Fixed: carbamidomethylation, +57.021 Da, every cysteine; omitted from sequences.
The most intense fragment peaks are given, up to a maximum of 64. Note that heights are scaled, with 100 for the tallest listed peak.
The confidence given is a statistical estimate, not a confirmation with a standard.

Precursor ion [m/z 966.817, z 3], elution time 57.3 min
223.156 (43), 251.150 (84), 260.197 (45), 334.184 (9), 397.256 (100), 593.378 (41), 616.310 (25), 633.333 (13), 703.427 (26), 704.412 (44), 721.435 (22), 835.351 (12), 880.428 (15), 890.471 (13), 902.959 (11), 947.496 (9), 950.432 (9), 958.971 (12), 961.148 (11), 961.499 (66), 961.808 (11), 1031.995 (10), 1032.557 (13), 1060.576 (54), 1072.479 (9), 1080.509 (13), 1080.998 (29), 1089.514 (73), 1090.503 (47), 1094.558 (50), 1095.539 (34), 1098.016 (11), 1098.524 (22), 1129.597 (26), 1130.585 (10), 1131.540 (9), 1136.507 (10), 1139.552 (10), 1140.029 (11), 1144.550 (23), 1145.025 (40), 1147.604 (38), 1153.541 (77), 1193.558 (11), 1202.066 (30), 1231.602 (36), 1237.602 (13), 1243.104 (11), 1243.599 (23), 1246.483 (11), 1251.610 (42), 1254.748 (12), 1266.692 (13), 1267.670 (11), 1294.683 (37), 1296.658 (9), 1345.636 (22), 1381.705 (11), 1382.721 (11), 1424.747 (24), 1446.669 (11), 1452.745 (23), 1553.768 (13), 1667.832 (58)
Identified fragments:
260.197: y2 +LK
397.256: y3 +H
593.378: y5 +PV
721.435: y6 +Q
1094.558: y9 +EED
1231.602: y10 +H
616.310: y10++
1345.636: y11 +N
1446.669: y12 +T
633.333: b5
961.499: b8 +LTN
1060.576: b9 +V
1147.604: b10 +S
1294.683: b11 +F
1381.705: b12 +S
1452.745: b13 +A
1553.768: b14 +T
1667.832: b15 +N
902.959: b16++ +H
1031.995: b18++ +EE
1089.514: b19++ +D
1153.541: b20++ +Q
1202.066: b21++ +P
1251.610: b22++ +V
704.412: y6-NH3
947.496: y8-H2O
1129.597: b10-H2O
1130.585: b10-NH3
958.971: b17-NH3++
1080.509: b19-H2O++
1080.998: b19-NH3++
1144.550: b20-H2O++
1145.025: b20-NH3++
1193.558: b21-NH3++
1243.104: b22-NH3++
1266.692: a11
1424.747: a13
961.148: precursor-NH3+++
223.156: HL-CO internal
251.150: HL internal
1243.599: b22-NH3++ 13C
Rank 1: LTFDRLTNVSFSATNHEEDQPVHLK
Match probability: 0.99
Lower-ranked matches: none
Elemental formula: C127H196N36O42
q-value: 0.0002
Neutral mass: 2897.429 Da

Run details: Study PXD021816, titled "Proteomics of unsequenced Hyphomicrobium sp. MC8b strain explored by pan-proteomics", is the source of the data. In terms of species, the sample is from Hyphomicrobium sp. MC8b. Cell pellets lysed in LDS buffer with bead beating; short SDS-PAGE, single gel band in-gel trypsin digestion; nanoLC C18 90-min gradient on Q Exactive HF, Top20 data-dependent HCD, label-free quantification. Experimental condition: strain: MC8b; material: cells; medium: mineral minimal medium; time: exponential phase; genome: PRJEB40967. Peptides were produced with trypsin as the protease. Data acquired on Q Exactive HF.